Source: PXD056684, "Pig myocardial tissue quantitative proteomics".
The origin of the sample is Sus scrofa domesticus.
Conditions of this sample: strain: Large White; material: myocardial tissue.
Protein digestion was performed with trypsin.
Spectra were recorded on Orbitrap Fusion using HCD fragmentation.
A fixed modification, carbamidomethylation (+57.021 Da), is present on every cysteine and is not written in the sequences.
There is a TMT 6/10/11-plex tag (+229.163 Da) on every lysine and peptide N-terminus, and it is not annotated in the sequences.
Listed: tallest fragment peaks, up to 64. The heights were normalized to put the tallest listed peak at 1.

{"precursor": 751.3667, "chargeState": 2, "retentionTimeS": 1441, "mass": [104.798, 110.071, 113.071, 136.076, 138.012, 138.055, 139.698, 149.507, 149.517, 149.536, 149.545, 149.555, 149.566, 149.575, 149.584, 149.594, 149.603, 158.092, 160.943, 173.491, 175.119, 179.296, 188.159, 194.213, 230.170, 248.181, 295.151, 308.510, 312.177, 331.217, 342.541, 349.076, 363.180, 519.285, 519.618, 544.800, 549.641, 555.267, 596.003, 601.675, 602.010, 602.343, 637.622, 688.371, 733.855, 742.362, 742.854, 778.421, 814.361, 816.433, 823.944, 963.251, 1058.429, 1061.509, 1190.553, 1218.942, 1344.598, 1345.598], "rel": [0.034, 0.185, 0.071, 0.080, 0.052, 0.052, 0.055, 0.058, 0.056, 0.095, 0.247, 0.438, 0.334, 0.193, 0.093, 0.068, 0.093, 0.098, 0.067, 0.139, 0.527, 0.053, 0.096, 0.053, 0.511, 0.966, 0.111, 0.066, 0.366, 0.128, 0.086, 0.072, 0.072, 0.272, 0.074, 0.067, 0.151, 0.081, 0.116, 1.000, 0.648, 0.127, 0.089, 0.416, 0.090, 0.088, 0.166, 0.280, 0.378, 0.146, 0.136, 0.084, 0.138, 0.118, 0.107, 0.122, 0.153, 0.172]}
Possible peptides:
  TLEDQMNEHR: 99%
Formula: C58[13C]4H101N18[15N]O22S
Calculated monoisotopic mass: 1500.7194 Da
Intensity explained: 33%
Bonds covered: 8 of 9
Neutral mass: 1500.719 Da
Order taken from the database: E3-D4
Labelled peaks:
- 110.071: imm(H)
- 158.092: y1-17
- 175.119: y1
- 230.170: tag ion
- 295.151: y2-17
- 312.177: y2
- 331.217: b1
- 555.267: y4
- 688.371: b4
- 742.362: precursor-18^2
- 742.854: precursor-17^2
- 814.361: y6
- 816.433: b5
- 1058.429: y8
- 1061.509: b7
- 1190.553: b8